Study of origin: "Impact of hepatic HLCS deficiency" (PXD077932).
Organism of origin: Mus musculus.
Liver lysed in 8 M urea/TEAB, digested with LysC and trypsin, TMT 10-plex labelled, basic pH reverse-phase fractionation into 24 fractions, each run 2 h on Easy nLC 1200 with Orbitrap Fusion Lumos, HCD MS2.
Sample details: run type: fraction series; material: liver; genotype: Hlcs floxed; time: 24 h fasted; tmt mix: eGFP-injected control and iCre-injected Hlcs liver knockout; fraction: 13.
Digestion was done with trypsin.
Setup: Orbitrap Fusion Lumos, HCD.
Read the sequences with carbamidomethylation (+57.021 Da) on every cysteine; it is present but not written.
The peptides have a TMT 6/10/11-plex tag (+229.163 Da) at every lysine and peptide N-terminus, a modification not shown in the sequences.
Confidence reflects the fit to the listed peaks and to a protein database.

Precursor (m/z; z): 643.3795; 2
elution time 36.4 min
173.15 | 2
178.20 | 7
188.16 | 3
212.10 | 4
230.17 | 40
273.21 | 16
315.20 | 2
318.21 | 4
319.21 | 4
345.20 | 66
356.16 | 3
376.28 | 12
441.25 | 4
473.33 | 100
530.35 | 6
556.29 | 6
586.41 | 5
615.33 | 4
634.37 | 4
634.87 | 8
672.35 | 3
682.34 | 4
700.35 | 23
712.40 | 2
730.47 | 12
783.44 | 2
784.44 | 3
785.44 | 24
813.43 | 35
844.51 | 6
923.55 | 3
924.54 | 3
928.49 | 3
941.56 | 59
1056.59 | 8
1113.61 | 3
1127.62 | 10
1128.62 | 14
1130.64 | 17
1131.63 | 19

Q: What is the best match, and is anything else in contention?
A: DPNSGLPK [0.99]

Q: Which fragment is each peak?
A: 473.33 = y2+, 345.20 = b1+, 941.56 = y7+, 230.17 = cleaved tag, 813.43 = b6+, 785.44 = a6+, 700.35 = b5+, 730.47 = y5+, 376.28 = y1+, 634.87 = p-NH3++, 556.29 = b3+, 844.51 = y6+, 586.41 = y3+, 634.37 = p-H2O++, 682.34 = b5-H2O+, 212.10 = PN internal, 356.16 = PNSG internal, 672.35 = a5+, 924.54 = y7-NH3+, 923.55 = y7-H2O+

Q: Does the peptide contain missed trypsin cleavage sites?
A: It has none.

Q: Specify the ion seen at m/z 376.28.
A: The peak at m/z 376.28 belongs to y1+, i.e. the last residue (K), charge 1+.